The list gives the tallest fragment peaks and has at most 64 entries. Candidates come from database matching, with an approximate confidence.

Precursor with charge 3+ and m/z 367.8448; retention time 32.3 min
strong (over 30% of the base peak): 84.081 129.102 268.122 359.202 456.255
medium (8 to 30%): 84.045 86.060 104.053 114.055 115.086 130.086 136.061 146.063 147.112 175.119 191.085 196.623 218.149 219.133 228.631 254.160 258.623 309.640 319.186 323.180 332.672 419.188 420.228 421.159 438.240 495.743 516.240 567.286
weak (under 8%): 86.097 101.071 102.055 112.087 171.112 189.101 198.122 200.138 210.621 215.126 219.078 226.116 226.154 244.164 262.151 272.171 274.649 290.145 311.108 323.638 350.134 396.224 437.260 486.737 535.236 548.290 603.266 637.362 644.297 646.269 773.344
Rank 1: PRS(+79.97)PQPPSR - 65% / RPS(+79.97)PQPSPR - 20%
The fragments do not clearly separate these candidates.
Explained peaks, taking the likeliest candidate: 84.045 is immonium Q-NH3; 101.071 is immonium Q; 112.087 is immonium R-NH3; 175.119 is y1; 210.621 is b4-H3PO4++; 228.631 is y4++; 254.160 is b2; 262.151 is y2; 274.649 is b5-H3PO4++; 323.180 is b3-H3PO4; 323.638 is b5++; 332.672 is y6-NH3++; 359.202 is y3; 421.159 is b3; 438.240 is y4-H2O; 456.255 is y4; 548.290 is b5-H3PO4; 567.286 is y5-NH3; 646.269 is b5

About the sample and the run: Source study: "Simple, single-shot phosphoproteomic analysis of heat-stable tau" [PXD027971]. Species listed for the study: Macaca mulatta and Rattus norvegicus. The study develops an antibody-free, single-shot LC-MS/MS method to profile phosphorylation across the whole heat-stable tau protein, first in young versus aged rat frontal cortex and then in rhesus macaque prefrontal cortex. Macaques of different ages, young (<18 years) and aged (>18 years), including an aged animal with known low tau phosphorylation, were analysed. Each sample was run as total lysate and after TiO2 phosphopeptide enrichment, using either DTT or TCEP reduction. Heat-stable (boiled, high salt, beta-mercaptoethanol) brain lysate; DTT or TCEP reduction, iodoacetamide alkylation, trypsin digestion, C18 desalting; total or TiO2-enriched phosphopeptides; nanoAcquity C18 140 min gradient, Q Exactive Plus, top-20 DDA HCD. Sample details: material: dorsolateral prefrontal cortex; time: 28.6 years of age; age group: aged; extract: heat-stable fraction, TiO2 phosphopeptide enrichment. The peptides come from proteins digested with trypsin.